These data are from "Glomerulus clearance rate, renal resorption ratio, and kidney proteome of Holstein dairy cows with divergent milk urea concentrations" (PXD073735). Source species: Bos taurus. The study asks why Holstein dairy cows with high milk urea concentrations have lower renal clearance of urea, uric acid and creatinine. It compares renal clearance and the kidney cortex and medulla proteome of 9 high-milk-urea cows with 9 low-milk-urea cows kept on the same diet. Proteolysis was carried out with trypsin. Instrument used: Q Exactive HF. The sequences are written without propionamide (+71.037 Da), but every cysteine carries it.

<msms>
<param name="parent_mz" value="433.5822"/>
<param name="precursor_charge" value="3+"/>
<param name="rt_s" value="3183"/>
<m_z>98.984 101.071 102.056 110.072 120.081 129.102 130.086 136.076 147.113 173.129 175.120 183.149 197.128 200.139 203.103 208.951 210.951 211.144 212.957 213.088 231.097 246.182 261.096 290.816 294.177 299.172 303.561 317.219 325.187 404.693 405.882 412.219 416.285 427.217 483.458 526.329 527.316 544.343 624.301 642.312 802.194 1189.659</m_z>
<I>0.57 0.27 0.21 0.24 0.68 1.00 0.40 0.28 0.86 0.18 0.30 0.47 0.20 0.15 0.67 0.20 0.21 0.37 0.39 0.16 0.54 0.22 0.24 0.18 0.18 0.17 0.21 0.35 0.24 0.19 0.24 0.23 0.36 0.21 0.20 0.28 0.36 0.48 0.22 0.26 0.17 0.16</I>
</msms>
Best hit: TEPLNSLQVAVK
Chance of being right: 0.99
Other contenders: nothing close
Modified residues: none
Molecular formula: C57H99N15O19
Matched intensity: 52%
Cleavages seen: 7 of 11
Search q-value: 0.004
Fragment matches: 101.071: imm. Q; 102.056: imm. E; 129.102: y(1)-H2O; 130.086: y(1)-NH3; 147.113: y(1); 203.103: a(2); 213.088: b(2)-H2O; 231.097: b(2); 246.182: y(2); 299.172: QVA internal; 317.219: y(3); 325.187: PLN internal; 412.219: PLNS internal; 416.285: y(4); 527.316: y(5)-NH3; 544.343: y(5); 624.301: b(6)-H2O; 642.312: b(6)